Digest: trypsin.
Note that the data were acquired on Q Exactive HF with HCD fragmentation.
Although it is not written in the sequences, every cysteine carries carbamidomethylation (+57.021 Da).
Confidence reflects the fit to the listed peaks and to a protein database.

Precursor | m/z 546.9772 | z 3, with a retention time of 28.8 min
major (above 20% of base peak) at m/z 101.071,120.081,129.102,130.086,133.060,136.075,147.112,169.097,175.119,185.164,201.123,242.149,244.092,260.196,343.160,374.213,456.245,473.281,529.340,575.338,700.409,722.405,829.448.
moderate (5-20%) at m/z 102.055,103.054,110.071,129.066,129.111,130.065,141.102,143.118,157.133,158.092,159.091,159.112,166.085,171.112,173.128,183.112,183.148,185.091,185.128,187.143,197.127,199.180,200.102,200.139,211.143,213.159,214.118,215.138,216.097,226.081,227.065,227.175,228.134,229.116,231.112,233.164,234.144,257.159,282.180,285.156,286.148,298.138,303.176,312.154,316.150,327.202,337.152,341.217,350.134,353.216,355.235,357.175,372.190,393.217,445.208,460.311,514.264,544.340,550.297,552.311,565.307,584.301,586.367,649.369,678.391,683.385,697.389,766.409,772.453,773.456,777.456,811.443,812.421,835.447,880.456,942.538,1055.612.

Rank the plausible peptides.
DQVLQLIENLVAQR
Est. probability: 0.99
Alternatives: none

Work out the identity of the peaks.
y1	175.119
y2	303.176
y3	374.213
y4	473.281
y5	586.367
y6	700.409
y7	829.448
y8	942.538
y9	1055.612
b2	244.092
b3	343.160
b4	456.245
b5	584.301
b6	697.389
y1-NH3	158.092
y2-NH3	286.148
y6-NH3	683.385
y7-H2O	811.443
y7-NH3	812.421
b2-H2O	226.081
b2-NH3	227.065
a2	216.097
int NLV	327.202
int QVL	341.217
int LQL	355.235
int IEN	357.175
imm(Q)	101.071
imm(E)	102.055

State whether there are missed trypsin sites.
Missed cleavages: none.

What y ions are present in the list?
y1, y2, y3, y4, y5, y6, y7, y8 and y9.

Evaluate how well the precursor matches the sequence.
-0.2 ppm, based on a calculated m/z of 546.9773.

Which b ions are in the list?
b2, b3, b4, b5 and b6.